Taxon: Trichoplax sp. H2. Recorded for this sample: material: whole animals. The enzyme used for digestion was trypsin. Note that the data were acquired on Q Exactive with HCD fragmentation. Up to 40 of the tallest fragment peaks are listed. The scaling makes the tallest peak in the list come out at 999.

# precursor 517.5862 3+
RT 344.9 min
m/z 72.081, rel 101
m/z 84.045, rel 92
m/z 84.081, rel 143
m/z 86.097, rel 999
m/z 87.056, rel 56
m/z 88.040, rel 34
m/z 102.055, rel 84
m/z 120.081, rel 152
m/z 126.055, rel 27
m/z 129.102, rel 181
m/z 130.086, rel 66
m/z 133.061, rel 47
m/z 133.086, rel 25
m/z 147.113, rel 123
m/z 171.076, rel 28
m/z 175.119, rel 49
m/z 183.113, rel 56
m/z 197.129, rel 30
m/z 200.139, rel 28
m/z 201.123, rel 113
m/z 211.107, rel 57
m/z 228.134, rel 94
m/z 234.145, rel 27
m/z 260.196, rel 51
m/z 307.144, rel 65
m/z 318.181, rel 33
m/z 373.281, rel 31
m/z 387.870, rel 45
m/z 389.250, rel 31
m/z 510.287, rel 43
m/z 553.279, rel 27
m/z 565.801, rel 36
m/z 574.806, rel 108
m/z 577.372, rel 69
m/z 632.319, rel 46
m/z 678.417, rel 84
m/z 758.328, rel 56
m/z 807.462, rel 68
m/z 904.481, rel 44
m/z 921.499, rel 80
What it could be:
1) ESADERPTFETLR, high, 90%
Intensity explained: 47%; Cleavages seen: 5 of 12; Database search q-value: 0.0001; From protein: non-specific protein-tyrosine kinase (TRIADDRAFT_50482, B3S2E4); Order taken from the database: E1-A3, R6-E10, T11-L12
Marked peaks:
m/z 175.119: y1 +R
m/z 389.250: y3 +TL
m/z 510.287: y8^2
m/z 574.806: y9^2 +E
m/z 632.319: y10^2 +D
m/z 565.801: y9-18^2
m/z 102.055: a1
m/z 84.045: E-18 immonium
m/z 86.097: L/I immonium
m/z 88.040: D immonium
m/z 120.081: F immonium
Probably co-isolated: INETGFLIK (2+, m/z 517.80): y1 147.113, b2 228.134, y2 260.196, y3 373.281, y5 577.372, y6 678.417, y7 807.462, y8 921.499